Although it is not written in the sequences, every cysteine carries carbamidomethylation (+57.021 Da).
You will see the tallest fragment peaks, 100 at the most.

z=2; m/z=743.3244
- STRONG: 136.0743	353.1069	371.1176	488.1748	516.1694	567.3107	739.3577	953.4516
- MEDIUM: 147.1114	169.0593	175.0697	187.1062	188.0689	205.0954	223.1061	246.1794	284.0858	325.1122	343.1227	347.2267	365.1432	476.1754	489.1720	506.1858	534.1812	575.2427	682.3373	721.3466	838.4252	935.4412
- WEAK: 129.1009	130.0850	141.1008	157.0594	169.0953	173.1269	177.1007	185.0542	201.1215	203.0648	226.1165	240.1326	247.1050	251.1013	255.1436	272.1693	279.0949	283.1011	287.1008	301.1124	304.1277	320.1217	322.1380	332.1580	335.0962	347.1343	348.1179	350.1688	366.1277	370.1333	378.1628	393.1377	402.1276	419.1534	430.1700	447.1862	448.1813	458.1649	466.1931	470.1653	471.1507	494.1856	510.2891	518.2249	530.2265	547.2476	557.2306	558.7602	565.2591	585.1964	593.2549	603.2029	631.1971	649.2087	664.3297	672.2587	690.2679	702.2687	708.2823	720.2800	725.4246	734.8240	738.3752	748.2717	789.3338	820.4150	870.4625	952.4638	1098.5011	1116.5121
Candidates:
* [-17.0265]-QGDSYDVGNGYTVK - 99%
Modifications: cyclisation to pyroglutamate on the N-terminus
Formula: C64H92N16O25
Precursor mass error: -5.2 ppm
Matched intensity: 43%
Bond coverage: 11 of 13
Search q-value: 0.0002
Taxon: Methanococcus maripaludis
Measured neutral mass: 1484.634 Da
Fragment matches: y1 = 147.11 | y2 = 246.18 | y3 = 347.23 | y4 = 510.29 | y5 = 567.31 | y7 = 738.38 | y9 = 952.46 | b2 = 169.06 | b3 = 284.09 | b4 = 371.12 | b5 = 534.18 | b6 = 649.21 | b7 = 748.27 | y1-H2O = 129.10 | y1-NH3 = 130.09 | y6-NH3 = 664.33 | y7-NH3 = 721.35 | y8-NH3 = 820.42 | y9-NH3 = 935.44 | y10-NH3 = 1098.50 | b4-H2O = 353.11 | b5-H2O = 516.17 | b6-H2O = 631.20 | a4 = 343.12 | a5 = 506.19 | a7 = 720.28 | int(GYT-H2O) = 304.13 | int(GYT) = 322.14 | int(DSY-H2O) = 348.12 | int(DSY) = 366.13 | int(YDV) = 378.16 | imm Y = 136.07

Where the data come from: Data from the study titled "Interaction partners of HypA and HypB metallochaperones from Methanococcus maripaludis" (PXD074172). Material from Methanococcus maripaludis was analysed. Sample details: material: Strep-Tactin affinity-purified protein complexes. The protease used was trypsin. The mass spectrometer was Orbitrap Fusion Lumos.